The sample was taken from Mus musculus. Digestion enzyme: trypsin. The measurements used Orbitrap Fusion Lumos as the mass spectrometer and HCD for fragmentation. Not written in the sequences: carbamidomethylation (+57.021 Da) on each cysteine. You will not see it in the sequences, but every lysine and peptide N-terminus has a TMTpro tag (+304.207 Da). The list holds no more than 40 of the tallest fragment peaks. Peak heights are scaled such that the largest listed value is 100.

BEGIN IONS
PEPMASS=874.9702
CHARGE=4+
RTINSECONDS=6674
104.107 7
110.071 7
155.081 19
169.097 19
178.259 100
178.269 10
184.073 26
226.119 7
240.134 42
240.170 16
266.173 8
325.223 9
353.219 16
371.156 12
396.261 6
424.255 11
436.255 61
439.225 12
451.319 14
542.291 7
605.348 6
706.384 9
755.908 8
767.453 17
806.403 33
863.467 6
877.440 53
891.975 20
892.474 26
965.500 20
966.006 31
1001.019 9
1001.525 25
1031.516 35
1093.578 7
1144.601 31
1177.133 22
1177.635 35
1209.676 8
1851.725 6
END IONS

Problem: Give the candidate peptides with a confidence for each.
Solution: MPGTDAPGIPAALAFGSQVSDTLLDCRK [high]

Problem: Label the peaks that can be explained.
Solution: 451.319 [y1+]; 767.453 [y3+]; 1209.676 [y7+]; 605.348 [y7++]; 706.384 [y9++]; 755.908 [y10++]; 863.467 [y12++]; 891.975 [y13++]; 965.500 [y14++]; 1001.019 [y15++]; 1177.133 [y19++]; 436.255 [b1+]; 806.403 [b5+]; 877.440 [b6+]; 1031.516 [b8+]; 1144.601 [b9+]; 155.081 [int(PG)]; 169.097 [int(AP)]; 226.119 [int(APG)]; 240.134 [int(PAA)]; 353.219 [int(IPAA)]; 371.156 [int(PGTD)]; 424.255 [int(PAALA)]; 892.474 [y13++ isotope]; 966.006 [y14++ isotope]; 1177.635 [y19++ isotope]

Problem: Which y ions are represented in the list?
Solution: y1, y3, y7, y9, y10, y12, y13, y14, y15 and y19.

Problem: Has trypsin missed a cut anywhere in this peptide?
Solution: Yes; the enzyme missed 1, after R27.

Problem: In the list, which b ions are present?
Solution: b1, b5, b6, b8 and b9.